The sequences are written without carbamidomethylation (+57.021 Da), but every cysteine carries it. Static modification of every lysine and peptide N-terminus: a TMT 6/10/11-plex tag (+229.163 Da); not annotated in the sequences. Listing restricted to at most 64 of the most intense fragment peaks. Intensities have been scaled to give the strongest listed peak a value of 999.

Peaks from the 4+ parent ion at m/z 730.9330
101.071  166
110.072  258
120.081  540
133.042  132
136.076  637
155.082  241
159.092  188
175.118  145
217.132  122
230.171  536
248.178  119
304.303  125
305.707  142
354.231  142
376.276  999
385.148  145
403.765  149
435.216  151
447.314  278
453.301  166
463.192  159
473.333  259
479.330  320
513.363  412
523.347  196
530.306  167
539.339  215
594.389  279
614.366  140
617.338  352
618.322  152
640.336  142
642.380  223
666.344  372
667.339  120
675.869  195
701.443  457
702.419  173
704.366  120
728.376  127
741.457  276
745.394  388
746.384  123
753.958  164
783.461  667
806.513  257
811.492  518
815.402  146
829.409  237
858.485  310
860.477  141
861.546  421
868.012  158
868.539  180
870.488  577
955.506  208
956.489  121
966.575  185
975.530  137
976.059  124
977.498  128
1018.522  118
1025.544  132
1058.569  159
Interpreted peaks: 101.071 immonium Q, 175.118 y1+, 230.171 intact tag, 479.330 b5++, 513.363 b3+, 530.306 y5+, 617.338 y6+, 728.376 y7-NH3+, 745.394 y7+, 811.492 b12++, 858.485 y8+, 966.575 b15-H2O++
Peptide matches:
1. IAVSKPNGPLADLQSLLQSGAQVR [0.90]
Modified residues: only the fixed ones | Molecular formula: C123[13C]8H224N34[15N]2O38 | Monoisotopic mass: 2919.6911 Da | Mass error: +4.0 ppm | Matched intensity: 23% | Backbone bonds with an ion: 8 of 23 | Source protein: 5'-3' exonuclease PLD3 (Pld3, Q5FVH2) | Measured neutral mass: 2919.703 Da

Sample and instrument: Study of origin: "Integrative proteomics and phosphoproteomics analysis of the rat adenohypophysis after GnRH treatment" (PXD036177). Sample from Rattus norvegicus. Conditions of this sample: material: adenohypophysis; multiplexed conditions: negative control and GnRH (gonadorelin) treated. Enzyme: trypsin. Acquired on Q Exactive HF with HCD.